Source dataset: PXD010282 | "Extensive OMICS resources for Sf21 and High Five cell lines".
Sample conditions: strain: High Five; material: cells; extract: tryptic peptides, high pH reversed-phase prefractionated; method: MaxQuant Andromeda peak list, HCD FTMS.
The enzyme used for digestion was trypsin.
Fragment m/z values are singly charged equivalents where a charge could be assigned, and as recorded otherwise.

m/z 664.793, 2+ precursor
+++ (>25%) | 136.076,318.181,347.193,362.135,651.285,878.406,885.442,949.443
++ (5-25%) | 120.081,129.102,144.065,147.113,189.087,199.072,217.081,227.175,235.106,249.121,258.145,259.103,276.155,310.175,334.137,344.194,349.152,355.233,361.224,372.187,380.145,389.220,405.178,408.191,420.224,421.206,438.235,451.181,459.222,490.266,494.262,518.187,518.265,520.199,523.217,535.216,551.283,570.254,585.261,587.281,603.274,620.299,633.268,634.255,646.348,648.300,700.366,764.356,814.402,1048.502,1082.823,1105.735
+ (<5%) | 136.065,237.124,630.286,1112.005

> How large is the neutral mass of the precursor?
The m/z less the proton mass (1.00728), all multiplied by 2, is 1327.571 Da.

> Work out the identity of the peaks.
{"y1 +K": 147.113, "y3 +NM(+15.99)": 408.191, "y4 +D": 523.217, "y5 +Q": 651.285, "y6 +L": 764.356, "y7 +N": 878.406, "y8 +A": 949.443, "b2 +DT": 217.081, "b3 +Y": 380.145, "b4 +A": 451.181, "y1-H2O": 129.102, "y3-CH4SO": 344.194, "y4-CH4SO": 459.222, "y5-CH4SO": 587.281, "y5-H2O": 633.268, "y5-NH3": 634.255, "y6-CH4SO": 700.366, "y7-CH4SO": 814.402, "y8-CH4SO": 885.442, "y9-CH4SO": 1048.502, "b2-H2O": 199.072, "b3-H2O": 362.135, "a2": 189.087, "int. YA": 235.106, "int. YAN": 349.152, "Y immonium": 136.076}

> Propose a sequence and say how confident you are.
DTYANLQDNM(+15.99)K
Reliability: 0.99